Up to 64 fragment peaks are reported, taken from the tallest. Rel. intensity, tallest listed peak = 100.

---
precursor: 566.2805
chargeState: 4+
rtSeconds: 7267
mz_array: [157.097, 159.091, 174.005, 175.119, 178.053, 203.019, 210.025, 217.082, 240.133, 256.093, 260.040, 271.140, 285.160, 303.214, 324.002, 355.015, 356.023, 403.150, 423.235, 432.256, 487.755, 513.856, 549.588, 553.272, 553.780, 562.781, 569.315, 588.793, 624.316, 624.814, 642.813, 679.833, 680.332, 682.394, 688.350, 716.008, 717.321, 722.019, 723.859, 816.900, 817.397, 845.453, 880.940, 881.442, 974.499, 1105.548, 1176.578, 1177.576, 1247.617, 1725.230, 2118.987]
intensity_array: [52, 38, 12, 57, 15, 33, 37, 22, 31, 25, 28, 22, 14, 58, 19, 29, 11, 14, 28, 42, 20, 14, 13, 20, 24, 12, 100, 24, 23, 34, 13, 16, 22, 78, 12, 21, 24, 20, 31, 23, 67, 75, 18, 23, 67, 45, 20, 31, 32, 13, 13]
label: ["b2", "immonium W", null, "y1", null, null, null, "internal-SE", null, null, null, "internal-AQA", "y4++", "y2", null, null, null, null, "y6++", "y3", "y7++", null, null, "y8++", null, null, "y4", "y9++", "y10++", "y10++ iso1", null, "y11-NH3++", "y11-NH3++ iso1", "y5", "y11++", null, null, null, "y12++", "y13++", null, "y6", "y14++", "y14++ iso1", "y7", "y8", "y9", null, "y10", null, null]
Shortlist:
- VGSEEKWAQAAMEYLHEKR (secure)
PTMs: none | Theoretical neutral mass: 2261.0899 Da | Precursor error: +1.3 ppm | Matched intensity: 66% | Backbone bonds with an ion: 15 of 18 | Precursor neutral mass: 2261.093 Da | Order not fixed by the main ion series: V1-G2, S3-E5

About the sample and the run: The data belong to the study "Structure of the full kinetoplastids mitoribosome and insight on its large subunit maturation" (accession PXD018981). Organisms in this study: Leishmania tarentolae and Trypanosoma cruzi cruzi. Proteins precipitated in cold ammonium acetate/methanol, digested with trypsin, analysed by nanoLC-MS/MS on a Q Exactive Plus with EASY-nanoLC 1000, label-free. Proteins were subjected to digestion with trypsin.